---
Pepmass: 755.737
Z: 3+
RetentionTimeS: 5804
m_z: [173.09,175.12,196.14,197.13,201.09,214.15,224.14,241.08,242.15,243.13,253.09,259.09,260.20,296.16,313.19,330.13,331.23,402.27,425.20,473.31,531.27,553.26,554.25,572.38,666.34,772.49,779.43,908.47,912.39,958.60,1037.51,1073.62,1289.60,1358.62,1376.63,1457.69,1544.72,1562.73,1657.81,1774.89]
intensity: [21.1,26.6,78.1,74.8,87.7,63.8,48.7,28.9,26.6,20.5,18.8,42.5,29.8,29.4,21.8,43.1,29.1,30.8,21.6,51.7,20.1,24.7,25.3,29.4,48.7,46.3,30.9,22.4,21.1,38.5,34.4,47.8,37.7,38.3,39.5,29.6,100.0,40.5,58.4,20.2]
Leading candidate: QLAEELLEEHDSVSLVAAAIK (prob. 99%)
Mods: none
Formula: C99H165N25O35
Monoisotopic mass: 2264.1900 Da
Share of listed intensity explained: 71%
Cleavages seen: 10 of 20
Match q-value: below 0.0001
Protein: DEAD-box ATP-dependent RNA helicase CshA (cshA, A0A0B6AW52)
Location: 400-420
Fragment matches:
- int AE-CO, 173.09
- int AE, 201.09
- a(2), 214.15
- b(2)-H2O, 224.14
- int EE-H2O, 241.08
- b(2), 242.15
- int EL, 243.13
- int HD, 253.09
- int EE, 259.09
- y(2), 260.20
- b(3)-NH3, 296.16
- b(3), 313.19
- int AEE, 330.13
- y(3), 331.23
- y(4), 402.27
- b(4)-NH3, 425.20
- y(5), 473.31
- b(5)-H2O, 553.26
- b(5)-NH3, 554.25
- y(6), 572.38
- b(6)-H2O, 666.34
- y(8), 772.49
- b(7)-H2O, 779.43
- b(8)-H2O, 908.47
- y(10), 958.60
- b(9)-H2O, 1037.51
- y(11), 1073.62
- b(11)-H2O, 1289.60
- b(12)-H2O, 1376.63
- b(14)-H2O, 1562.73
- b(16)-H2O, 1774.89

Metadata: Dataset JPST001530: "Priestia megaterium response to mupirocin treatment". The sample derives from Priestia megaterium NBRC 15308 = ATCC 14581. The sample: strain: NBRC 15308 (ATCC 14581). For digestion, trypsin was used. The mass spectrometer used for acquisition was Q Exactive.